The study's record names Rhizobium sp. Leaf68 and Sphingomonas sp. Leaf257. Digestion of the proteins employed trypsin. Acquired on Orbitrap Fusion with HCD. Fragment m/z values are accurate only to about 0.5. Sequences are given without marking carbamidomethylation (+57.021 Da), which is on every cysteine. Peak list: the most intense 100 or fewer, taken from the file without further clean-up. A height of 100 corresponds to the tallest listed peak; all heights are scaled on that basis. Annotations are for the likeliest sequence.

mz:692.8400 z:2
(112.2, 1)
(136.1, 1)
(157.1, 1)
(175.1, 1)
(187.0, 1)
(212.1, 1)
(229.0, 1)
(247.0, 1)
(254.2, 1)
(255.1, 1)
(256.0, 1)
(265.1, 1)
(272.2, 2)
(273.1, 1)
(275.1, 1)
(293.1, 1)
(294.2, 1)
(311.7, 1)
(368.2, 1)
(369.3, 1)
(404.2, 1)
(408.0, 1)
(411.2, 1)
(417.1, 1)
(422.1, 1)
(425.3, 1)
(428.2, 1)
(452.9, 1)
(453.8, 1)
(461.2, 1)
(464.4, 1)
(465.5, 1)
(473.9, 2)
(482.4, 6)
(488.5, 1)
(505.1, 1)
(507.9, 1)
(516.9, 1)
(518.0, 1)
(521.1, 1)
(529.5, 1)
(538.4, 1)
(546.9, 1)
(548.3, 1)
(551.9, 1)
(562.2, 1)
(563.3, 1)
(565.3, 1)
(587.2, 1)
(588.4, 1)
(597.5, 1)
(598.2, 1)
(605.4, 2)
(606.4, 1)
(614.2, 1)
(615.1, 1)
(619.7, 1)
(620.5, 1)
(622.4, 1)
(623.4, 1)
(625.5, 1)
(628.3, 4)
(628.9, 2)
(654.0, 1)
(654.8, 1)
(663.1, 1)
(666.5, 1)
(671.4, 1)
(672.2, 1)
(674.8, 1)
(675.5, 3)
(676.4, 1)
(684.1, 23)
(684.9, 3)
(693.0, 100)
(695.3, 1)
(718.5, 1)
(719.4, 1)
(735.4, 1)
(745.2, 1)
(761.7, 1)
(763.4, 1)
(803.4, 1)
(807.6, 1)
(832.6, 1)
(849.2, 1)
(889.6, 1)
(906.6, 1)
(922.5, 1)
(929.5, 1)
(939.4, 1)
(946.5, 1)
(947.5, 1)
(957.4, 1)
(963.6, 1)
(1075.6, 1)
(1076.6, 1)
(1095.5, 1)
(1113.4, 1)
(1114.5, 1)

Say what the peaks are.
| m/z | ion |
|---|---|
| 272.2 | y2 +PR |
| 428.2 | y3 +R |
| 622.4 | y5 +GH |
| 425.3 | y7++ +NL |
| 482.4 | y9++ +GG |
| 546.9 | y10++ +E |
| 628.3 | y11++ +Y |
| 293.1 | b2 +EY |
| 1113.4 | b10 |
| 411.2 | y3-NH3 |
| 548.3 | y4-NH3 |
| 605.4 | y5-NH3 |
| 718.5 | y6-NH3 |
| 889.6 | y8-NH3 |
| 946.5 | y9-NH3 |
| 265.1 | a2 |
| 684.1 | p-H2O++ |
| 606.4 | y5-NH3 M+1 |
| 623.4 | y5 M+1 |
| 719.4 | y6-NH3 M+1 |
| 947.5 | y9-NH3 M+1 |
| 1114.5 | b10 M+1 |

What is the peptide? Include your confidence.
EYEGGNLGHRPR
Est. probability: 99%

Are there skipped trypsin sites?
No, none.

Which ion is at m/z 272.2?
m/z: 272.2 | Ion: y2 | Description: the last 2 residues (PR), charge 1+